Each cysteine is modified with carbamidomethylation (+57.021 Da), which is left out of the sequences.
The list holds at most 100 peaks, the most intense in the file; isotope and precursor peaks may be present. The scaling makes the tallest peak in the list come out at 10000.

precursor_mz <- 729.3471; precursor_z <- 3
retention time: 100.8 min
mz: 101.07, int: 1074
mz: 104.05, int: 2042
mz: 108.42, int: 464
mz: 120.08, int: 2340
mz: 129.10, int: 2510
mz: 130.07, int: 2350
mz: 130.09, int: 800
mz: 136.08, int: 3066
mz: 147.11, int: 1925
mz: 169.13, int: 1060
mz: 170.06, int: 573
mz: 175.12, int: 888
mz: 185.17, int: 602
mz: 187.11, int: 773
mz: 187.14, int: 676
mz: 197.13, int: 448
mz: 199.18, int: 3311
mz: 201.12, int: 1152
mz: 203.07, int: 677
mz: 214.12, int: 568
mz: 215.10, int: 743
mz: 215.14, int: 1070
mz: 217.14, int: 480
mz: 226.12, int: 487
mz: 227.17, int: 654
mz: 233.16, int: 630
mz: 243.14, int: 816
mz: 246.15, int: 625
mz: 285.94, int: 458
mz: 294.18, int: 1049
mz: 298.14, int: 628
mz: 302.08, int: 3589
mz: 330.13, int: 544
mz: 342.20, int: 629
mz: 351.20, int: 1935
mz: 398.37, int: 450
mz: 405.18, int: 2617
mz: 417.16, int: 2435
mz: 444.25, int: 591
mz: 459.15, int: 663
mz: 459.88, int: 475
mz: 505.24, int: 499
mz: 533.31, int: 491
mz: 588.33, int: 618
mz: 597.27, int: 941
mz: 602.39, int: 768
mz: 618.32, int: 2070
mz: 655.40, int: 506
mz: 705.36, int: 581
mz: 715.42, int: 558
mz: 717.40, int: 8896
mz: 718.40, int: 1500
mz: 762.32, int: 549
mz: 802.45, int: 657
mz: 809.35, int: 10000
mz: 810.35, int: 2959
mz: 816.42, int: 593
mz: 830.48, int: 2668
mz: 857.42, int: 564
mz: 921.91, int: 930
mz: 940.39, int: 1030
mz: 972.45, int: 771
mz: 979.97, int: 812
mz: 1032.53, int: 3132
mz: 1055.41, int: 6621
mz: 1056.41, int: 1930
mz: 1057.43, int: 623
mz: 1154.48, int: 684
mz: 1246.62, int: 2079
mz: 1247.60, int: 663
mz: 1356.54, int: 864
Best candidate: NKFDLVISDVDMPDMDGFK
Match probability: 90%
Not ruled out: n/a
Modifications: none
Calculated monoisotopic mass: 2185.0071 Da
Matched intensity: 66%
Cleavages seen: 13 of 18
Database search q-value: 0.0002
Precursor neutral mass: 2185.019 Da
Fragment assignments:
mz,ion
104.05,Imm-M
120.08,Imm-F
129.10,y1-H2O
130.09,y1-NH3
147.11,y1
187.11,internal DV-CO
201.12,internal IS
203.07,internal SD
215.10,internal DV
226.12,b2-NH3
243.14,b2
294.18,y2
330.13,internal DVD
351.20,y3
405.18,y7++
417.16,internal SDVD
459.15,internal DMPD
505.24,b4
597.27,y5
618.32,b5
717.40,b6
718.40,b6 13C
809.35,y7
810.35,y7 13C
830.48,b7
940.39,y8
1032.53,b9
1055.41,y9
1056.41,y9 13C
1154.48,y10
1246.62,b11
1356.54,y12

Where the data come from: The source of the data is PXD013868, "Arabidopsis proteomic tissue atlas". The biological material was derived from Arabidopsis thaliana. The sample: strain: Columbia-0; genotype: wild type. Digested with trypsin. Instrument and fragmentation method: Q Exactive HF, HCD.